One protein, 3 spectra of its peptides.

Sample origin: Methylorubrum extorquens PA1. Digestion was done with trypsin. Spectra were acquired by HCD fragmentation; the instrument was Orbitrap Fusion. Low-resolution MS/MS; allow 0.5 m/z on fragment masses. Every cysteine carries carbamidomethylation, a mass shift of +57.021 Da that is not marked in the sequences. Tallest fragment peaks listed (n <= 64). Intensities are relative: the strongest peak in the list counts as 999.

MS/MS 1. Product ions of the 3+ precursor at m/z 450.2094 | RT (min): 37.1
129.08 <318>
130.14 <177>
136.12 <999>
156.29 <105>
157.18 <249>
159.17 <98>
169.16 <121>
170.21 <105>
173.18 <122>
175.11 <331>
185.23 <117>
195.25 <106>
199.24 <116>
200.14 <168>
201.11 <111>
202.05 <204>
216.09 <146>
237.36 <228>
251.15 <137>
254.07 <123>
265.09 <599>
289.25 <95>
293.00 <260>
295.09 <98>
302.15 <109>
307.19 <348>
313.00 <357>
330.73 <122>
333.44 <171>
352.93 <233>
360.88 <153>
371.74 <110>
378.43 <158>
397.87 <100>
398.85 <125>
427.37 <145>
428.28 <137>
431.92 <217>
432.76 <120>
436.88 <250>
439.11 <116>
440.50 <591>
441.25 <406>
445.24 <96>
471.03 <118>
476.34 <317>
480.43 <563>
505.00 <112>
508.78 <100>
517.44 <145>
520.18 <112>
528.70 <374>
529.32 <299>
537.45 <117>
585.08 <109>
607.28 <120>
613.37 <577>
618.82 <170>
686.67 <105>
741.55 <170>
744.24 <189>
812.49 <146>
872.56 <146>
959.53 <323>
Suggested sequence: YEPSGAMHGLMR
Assignment confidence: 99%
Labelled peaks:
129.08 <318> (?)
130.14 <177> (?)
136.12 <999> (imm Y)
156.29 <105> (?)
157.18 <249> (y1-H2O)
159.17 <98> (?)
169.16 <121> (?)
170.21 <105> (?)
173.18 <122> (?)
175.11 <331> (y1)
185.23 <117> (?)
195.25 <106> (?)
199.24 <116> (?)
200.14 <168> (?)
201.11 <111> (?)
202.05 <204> (?)
216.09 <146> (?)
237.36 <228> (?)
251.15 <137> (?)
254.07 <123> (?)
265.09 <599> (a2)
289.25 <95> (?)
293.00 <260> (b2)
295.09 <98> (?)
302.15 <109> (?)
307.19 <348> (y5^2)
313.00 <357> (?)
330.73 <122> (?)
333.44 <171> (?)
352.93 <233> (?)
360.88 <153> (?)
371.74 <110> (?)
378.43 <158> (?)
397.87 <100> (?)
398.85 <125> (?)
427.37 <145> (?)
428.28 <137> (?)
431.92 <217> (?)
432.76 <120> (?)
436.88 <250> (y8^2)
439.11 <116> (?)
440.50 <591> (?)
441.25 <406> (?)
445.24 <96> (?)
471.03 <118> (?)
476.34 <317> (y4)
480.43 <563> (y9^2)
505.00 <112> (?)
508.78 <100> (?)
517.44 <145> (?)
520.18 <112> (?)
528.70 <374> (y10^2)
529.32 <299> (?)
537.45 <117> (?)
585.08 <109> (?)
607.28 <120> (?)
613.37 <577> (y5)
618.82 <170> (?)
686.67 <105> (?)
741.55 <170> (?)
744.24 <189> (y6)
812.49 <146> (?)
872.56 <146> (y8)
959.53 <323> (y9)

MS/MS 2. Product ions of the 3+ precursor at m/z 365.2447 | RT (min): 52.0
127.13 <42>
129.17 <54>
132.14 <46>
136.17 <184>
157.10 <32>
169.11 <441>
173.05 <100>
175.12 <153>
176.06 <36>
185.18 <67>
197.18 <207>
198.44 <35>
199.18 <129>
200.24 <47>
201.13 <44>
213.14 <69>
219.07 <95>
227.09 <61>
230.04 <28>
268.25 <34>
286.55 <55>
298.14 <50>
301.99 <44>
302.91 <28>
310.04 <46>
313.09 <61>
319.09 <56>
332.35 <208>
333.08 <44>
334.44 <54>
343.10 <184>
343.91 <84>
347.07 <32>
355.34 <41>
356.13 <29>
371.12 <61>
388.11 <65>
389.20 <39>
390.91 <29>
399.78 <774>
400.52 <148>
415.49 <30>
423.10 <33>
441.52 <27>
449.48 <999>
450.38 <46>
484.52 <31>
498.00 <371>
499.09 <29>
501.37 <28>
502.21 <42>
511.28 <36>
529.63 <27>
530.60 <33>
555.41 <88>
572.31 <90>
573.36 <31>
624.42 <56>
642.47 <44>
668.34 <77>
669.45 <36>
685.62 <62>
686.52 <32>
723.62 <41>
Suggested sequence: VPVLLALGRR
Assignment confidence: 99%
Labelled peaks:
127.13 <42> (?)
129.17 <54> (?)
132.14 <46> (?)
136.17 <184> (?)
157.10 <32> (?)
169.11 <441> (a2)
173.05 <100> (?)
175.12 <153> (y1)
176.06 <36> (?)
185.18 <67> (?)
197.18 <207> (b2)
198.44 <35> (?)
199.18 <129> (?)
200.24 <47> (?)
201.13 <44> (?)
213.14 <69> (?)
219.07 <95> (?)
227.09 <61> (?)
230.04 <28> (?)
268.25 <34> (a3)
286.55 <55> (?)
298.14 <50> (?)
301.99 <44> (?)
302.91 <28> (?)
310.04 <46> (?)
313.09 <61> (?)
319.09 <56> (?)
332.35 <208> (y9^3)
333.08 <44> (?)
334.44 <54> (?)
343.10 <184> (y6^2)
343.91 <84> (?)
347.07 <32> (?)
355.34 <41> (?)
356.13 <29> (?)
371.12 <61> (?)
388.11 <65> (?)
389.20 <39> (?)
390.91 <29> (?)
399.78 <774> (y7^2)
400.52 <148> (?)
415.49 <30> (?)
423.10 <33> (?)
441.52 <27> (?)
449.48 <999> (y8^2)
450.38 <46> (?)
484.52 <31> (?)
498.00 <371> (y9^2)
499.09 <29> (?)
501.37 <28> (y4)
502.21 <42> (?)
511.28 <36> (?)
529.63 <27> (?)
530.60 <33> (?)
555.41 <88> (y5-NH3)
572.31 <90> (y5)
573.36 <31> (y5+i)
624.42 <56> (?)
642.47 <44> (?)
668.34 <77> (?)
669.45 <36> (?)
685.62 <62> (?)
686.52 <32> (?)
723.62 <41> (?)

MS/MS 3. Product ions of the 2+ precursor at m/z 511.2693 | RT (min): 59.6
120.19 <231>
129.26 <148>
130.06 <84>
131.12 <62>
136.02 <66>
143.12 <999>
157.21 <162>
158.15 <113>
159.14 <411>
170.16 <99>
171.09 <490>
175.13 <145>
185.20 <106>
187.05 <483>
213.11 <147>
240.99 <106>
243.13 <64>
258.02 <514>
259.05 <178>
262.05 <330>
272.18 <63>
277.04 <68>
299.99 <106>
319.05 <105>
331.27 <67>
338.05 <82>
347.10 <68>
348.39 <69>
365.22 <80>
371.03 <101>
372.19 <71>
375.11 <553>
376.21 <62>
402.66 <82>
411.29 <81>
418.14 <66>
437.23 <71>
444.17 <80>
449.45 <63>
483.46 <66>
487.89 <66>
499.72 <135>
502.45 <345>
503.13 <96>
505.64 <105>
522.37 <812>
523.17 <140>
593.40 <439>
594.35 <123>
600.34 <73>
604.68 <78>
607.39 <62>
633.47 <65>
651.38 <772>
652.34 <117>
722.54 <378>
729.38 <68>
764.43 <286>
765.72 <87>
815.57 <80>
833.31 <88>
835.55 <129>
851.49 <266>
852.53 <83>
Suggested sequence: DAAIEFISR
Assignment confidence: 98%
Labelled peaks:
120.19 <231> (imm F)
129.26 <148> (?)
130.06 <84> (?)
131.12 <62> (?)
136.02 <66> (?)
143.12 <999> (?)
157.21 <162> (y1-H2O)
158.15 <113> (?)
159.14 <411> (a2)
170.16 <99> (?)
171.09 <490> (?)
175.13 <145> (y1)
185.20 <106> (?)
187.05 <483> (b2)
213.11 <147> (?)
240.99 <106> (?)
243.13 <64> (?)
258.02 <514> (b3)
259.05 <178> (?)
262.05 <330> (y2)
272.18 <63> (?)
277.04 <68> (?)
299.99 <106> (?)
319.05 <105> (?)
331.27 <67> (?)
338.05 <82> (?)
347.10 <68> (?)
348.39 <69> (?)
365.22 <80> (?)
371.03 <101> (b4)
372.19 <71> (?)
375.11 <553> (y3)
376.21 <62> (y3+i)
402.66 <82> (?)
411.29 <81> (?)
418.14 <66> (y7^2)
437.23 <71> (?)
444.17 <80> (?)
449.45 <63> (?)
483.46 <66> (?)
487.89 <66> (?)
499.72 <135> (?)
502.45 <345> (precursor-H2O^2)
503.13 <96> (?)
505.64 <105> (?)
522.37 <812> (y4)
523.17 <140> (y4+i)
593.40 <439> (?)
594.35 <123> (?)
600.34 <73> (?)
604.68 <78> (?)
607.39 <62> (?)
633.47 <65> (y5-H2O)
651.38 <772> (y5)
652.34 <117> (y5+i)
722.54 <378> (?)
729.38 <68> (?)
764.43 <286> (y6)
765.72 <87> (?)
815.57 <80> (?)
833.31 <88> (?)
835.55 <129> (y7)
851.49 <266> (?)
852.53 <83> (?)

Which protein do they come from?
Threonine--tRNA ligase (thrS, A0A2N9AS65).

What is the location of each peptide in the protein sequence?
DAAIEFISR (54-62), YEPSGAMHGLMR (369-380), VPVLLALGRR (601-610).

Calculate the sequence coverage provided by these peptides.
5% (31 of 675 residues).